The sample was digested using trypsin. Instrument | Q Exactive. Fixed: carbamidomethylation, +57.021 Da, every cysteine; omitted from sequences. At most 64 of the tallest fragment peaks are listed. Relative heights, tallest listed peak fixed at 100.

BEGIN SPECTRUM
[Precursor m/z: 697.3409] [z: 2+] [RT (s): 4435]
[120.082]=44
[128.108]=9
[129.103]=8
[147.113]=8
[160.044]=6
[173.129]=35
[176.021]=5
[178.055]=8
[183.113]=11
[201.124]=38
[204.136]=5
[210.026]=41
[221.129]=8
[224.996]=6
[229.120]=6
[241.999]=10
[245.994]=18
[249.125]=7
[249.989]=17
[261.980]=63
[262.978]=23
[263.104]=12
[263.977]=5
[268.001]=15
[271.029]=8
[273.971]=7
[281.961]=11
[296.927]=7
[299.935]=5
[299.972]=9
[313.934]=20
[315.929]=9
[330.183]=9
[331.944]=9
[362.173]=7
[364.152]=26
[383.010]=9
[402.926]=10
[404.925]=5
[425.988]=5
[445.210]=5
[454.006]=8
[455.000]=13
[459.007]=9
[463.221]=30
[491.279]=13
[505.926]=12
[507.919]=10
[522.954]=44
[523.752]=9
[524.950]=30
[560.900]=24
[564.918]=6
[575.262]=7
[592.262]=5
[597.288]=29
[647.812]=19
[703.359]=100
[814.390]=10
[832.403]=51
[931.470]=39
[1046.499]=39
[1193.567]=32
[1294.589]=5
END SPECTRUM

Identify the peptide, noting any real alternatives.
VTFDVEPDRMGK (confidence 99%)

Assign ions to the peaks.
| m/z | ion |
|---|---|
| 120.082 | F immonium |
| 129.103 | y(1)-H2O |
| 147.113 | y(1) |
| 173.129 | a(2) |
| 183.113 | b(2)-H2O |
| 201.124 | b(2) |
| 204.136 | y(2) |
| 221.129 | internal TF-CO |
| 229.120 | internal VE |
| 249.125 | internal TF |
| 263.104 | internal FD |
| 330.183 | b(3)-H2O |
| 362.173 | internal FDV |
| 364.152 | internal TFD |
| 445.210 | b(4)-H2O |
| 463.221 | b(4) |
| 491.279 | y(4) |
| 523.752 | y(9)²⁺ |
| 597.288 | y(10)²⁺ |
| 647.812 | y(11)²⁺ |
| 703.359 | y(6) |
| 814.390 | y(7)-H2O |
| 832.403 | y(7) |
| 931.470 | y(8) |
| 1046.499 | y(9) |
| 1193.567 | y(10) |

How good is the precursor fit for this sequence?
A theoretical m/z of 697.3427 puts the error at -2.5 ppm.

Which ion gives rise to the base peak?
Identity of m/z 703.359: y(6) - the last 6 residues (PDRMGK), charge 1+.

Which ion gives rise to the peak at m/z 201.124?
That's b(2) at m/z 201.124, in other words the first 2 residues (VT), charge 1+.

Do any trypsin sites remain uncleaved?
The enzyme failed to cut after R9, giving a count of 1.